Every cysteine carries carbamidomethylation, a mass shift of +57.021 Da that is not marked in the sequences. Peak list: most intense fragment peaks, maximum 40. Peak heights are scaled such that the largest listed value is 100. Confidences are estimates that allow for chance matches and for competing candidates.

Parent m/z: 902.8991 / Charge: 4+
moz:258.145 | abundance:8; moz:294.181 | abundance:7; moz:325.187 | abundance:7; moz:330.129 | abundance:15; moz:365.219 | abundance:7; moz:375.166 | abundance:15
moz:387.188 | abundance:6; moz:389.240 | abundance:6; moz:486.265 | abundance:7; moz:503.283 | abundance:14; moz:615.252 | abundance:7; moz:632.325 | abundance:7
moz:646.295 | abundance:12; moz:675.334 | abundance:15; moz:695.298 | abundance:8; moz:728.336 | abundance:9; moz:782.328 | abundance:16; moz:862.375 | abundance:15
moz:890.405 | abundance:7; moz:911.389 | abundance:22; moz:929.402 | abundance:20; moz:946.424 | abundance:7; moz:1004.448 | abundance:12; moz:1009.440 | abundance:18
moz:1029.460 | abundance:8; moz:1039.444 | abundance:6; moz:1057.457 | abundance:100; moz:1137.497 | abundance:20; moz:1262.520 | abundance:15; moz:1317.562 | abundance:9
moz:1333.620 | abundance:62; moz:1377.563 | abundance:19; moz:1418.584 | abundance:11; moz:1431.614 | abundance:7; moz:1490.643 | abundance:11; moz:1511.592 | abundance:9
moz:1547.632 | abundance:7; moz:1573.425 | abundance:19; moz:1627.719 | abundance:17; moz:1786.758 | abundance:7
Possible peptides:
* DDVIDHSFQPYNIQTHAHLDEENEEENLEK (90%)
Chemical formula: C154H226N42O59 | Backbone bonds with an ion: 17 of 29 | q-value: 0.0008 | Neutral mass: 3607.567 Da | Residues whose order the peaks leave open: D1-V3, I4-H6, P10-Y11, I13-Q14, T15-A17, L28-K30
Peak assignments: 258.145 is y2-H2O | 330.129 is b3 | 375.166 is internal-PYN | 389.240 is y3 | 486.265 is y4-NH3 | 503.283 is y4 | 632.325 is y5 | 646.295 is y16^3 | 695.298 is b6 | 782.328 is b7 | 890.405 is y7 | 911.389 is b8-H2O | 929.402 is b8 | 1004.448 is y8 | 1029.460 is a9 | 1039.444 is b9-H2O | 1057.457 is b9 | 1137.497 is b10-NH3 | 1262.520 is y10 | 1317.562 is b11 | 1377.563 is y11 | 1431.614 is b12 | 1490.643 is y12 | 1627.719 is y13

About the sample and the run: This one is from Schistosoma mansoni. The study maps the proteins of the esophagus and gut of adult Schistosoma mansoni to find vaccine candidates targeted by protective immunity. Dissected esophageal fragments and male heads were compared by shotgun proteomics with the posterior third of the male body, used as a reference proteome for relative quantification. Conditions of this sample: material: esophageal fragment; time: adult, 45 days after mouse infection. The peptides come from proteins digested with trypsin.